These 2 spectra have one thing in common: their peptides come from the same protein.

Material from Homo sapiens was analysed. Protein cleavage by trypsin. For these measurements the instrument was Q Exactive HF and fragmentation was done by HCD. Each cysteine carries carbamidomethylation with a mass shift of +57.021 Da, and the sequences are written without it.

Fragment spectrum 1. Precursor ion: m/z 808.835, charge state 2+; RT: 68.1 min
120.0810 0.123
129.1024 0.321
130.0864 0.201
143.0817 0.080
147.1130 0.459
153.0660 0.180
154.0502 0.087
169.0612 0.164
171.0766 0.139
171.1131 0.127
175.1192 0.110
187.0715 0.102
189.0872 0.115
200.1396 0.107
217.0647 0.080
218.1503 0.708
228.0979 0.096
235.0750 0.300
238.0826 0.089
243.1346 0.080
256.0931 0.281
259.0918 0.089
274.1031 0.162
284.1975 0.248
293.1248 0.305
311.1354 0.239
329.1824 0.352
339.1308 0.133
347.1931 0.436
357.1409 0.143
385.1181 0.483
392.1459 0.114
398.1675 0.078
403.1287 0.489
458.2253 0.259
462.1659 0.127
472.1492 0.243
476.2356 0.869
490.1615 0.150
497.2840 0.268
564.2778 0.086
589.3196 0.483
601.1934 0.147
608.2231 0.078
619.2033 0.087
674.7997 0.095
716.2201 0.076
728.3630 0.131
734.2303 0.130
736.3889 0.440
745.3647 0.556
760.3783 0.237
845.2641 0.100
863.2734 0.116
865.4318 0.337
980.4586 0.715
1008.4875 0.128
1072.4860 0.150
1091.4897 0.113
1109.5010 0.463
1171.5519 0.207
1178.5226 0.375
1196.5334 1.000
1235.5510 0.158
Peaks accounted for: 147.11: y1, 218.15: y2, 347.19: y3, 476.24: y4, 589.32: y5, 736.39: y6, 865.43: y7, 980.46: y8, 1109.50: y9, 1196.53: y10, 187.07: b2, 274.10: b3, 129.10: y1-H2O, 130.09: y1-NH3, 200.14: y2-H2O, 329.18: y3-H2O, 458.23: y4-H2O, 1091.49: y9-H2O, 1178.52: y10-H2O, 169.06: b2-H2O, 256.09: b3-H2O, 357.14: b4-CH4SO, 403.13: b4-H2O, 490.16: b5-H2O, 619.20: b6-H2O, 734.23: b7-H2O, 863.27: b8-H2O, 217.06: SM(ox)-H2O internal, 235.08: SM(ox) internal, 243.13: IE internal, 259.09: EE internal, 392.15: DEF internal, 120.08: imm(F)
Leading candidate: EGSM(ox)SEDEFIEEAK
Probability: 0.99
Probably co-isolated: VALVYGQM(ox)NEPPGAR (2+, m/z 809.41): 171.11: b2, 175.12: y1, 284.20: b3, 497.28: y5, 1072.49: y10, 1235.55: y11

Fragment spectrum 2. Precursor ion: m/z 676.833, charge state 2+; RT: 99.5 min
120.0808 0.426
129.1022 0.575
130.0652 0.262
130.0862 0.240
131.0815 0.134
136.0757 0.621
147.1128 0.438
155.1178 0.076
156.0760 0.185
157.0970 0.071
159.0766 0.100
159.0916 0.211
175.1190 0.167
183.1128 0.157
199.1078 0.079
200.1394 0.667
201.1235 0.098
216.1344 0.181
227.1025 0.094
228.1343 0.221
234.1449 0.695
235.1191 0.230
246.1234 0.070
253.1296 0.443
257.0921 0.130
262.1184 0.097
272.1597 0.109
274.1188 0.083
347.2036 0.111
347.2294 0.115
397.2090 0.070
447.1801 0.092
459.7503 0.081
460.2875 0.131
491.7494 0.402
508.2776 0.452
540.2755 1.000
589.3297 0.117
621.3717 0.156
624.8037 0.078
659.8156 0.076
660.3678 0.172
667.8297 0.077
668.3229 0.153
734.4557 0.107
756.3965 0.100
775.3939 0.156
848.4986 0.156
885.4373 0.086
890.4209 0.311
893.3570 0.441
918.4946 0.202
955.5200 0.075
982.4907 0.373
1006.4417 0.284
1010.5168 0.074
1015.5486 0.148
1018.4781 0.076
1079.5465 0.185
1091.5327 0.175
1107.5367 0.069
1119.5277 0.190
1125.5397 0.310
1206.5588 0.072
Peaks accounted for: 147.11: y1, 234.14: y2, 397.21: y3, 756.40: y6, 885.44: y7, 982.49: y8, 491.75: y8²⁺, 1079.55: y9, 540.28: y9²⁺, 274.12: b2, 1119.53: b9, 1206.56: b10, 129.10: y1-H2O, 130.09: y1-NH3, 216.13: y2-H2O, 918.49: y8-CH4SO, 459.75: y8-CH4SO²⁺, 1015.55: y9-CH4SO, 508.28: y9-CH4SO²⁺, 246.12: a2, 667.83: parent-H2O²⁺, 668.32: parent-NH3²⁺, 136.08: imm(Y), 159.09: imm(W)
Leading candidate: WSPPEVLM(ox)YSK
Probability: 0.99
Probably co-isolated: SAIVHLINYQDDAELATR (3+, m/z 677.02): 159.08: b2, 175.12: y1, 272.16: b3, 347.20: y3, 460.29: y4, 589.33: y5, 621.37: b6, 660.37: y6, 734.46: b7, 775.39: y7, 848.50: b8, 890.42: y8, 1018.48: y9

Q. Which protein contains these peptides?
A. Tyrosine-protein kinase BTK (BTK, Q06187).

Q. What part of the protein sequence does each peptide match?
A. EGSMSEDEFIEEAK (434-447), WSPPEVLMYSK (563-573).

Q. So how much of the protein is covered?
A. The sequence coverage is 25 of 659 residues, equal to 4%.